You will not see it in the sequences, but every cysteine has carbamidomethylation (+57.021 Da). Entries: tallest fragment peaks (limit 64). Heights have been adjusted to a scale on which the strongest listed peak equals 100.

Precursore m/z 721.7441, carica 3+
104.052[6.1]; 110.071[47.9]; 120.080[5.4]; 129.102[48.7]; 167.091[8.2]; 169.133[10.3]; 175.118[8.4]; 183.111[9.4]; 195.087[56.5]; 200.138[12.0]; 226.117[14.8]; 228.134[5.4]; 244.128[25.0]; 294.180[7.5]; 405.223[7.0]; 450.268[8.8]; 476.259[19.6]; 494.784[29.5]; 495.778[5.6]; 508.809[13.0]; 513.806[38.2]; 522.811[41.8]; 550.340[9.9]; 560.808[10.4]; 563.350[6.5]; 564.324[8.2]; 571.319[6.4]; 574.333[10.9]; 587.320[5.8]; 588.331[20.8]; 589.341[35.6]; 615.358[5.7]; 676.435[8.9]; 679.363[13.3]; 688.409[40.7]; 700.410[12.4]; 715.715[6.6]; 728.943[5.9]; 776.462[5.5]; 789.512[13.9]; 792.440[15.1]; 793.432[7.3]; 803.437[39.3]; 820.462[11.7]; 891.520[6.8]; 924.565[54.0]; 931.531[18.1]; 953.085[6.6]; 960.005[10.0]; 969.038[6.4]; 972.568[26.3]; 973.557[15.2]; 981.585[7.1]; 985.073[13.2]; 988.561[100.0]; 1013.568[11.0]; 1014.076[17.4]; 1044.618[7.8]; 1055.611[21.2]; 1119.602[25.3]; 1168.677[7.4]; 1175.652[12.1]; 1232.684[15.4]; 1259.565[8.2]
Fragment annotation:
104.052,imm M
110.071,imm H
167.091,a2+
175.118,y1+
195.087,b2+
244.128,DK internal
405.223,b4+
476.259,b5+
494.784,y8++
513.806,b10-H2O++
522.811,b10++
588.331,b11++
589.341,b6+
615.358,y5-CH4SO+
679.363,y5+
688.409,b7+
700.410,prec-CH4SO+++
792.440,y6+
803.437,b8+
891.520,y7+
924.565,y8-CH4SO+
931.531,b9+
985.073,y17++
988.561,y8+
1044.618,b10+
1055.611,y9-CH4SO+
1119.602,y9+
1175.652,b11+
1232.684,y10+
Proposed sequence: HGPLALVDKLMPVIMIIM[Oxidation]R
ID confidence: 0.55
Lower-ranked matches: HGPLALVDKLMPVIM[Oxidation]IIMR, probability 0.45
These differ only in where the modification sits.
Source protein: Glutamine--fructose-6-phosphate aminotransferase [isomerizing] 1 (GFPT1, Q06210) | Position in protein: 595-613 | Protein's organism: Homo sapiens | Measured neutral mass: 2162.210 Da

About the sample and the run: The sample was sourced from Homo sapiens. Proteins were subjected to digestion with trypsin. MS/MS fragmentation: HCD.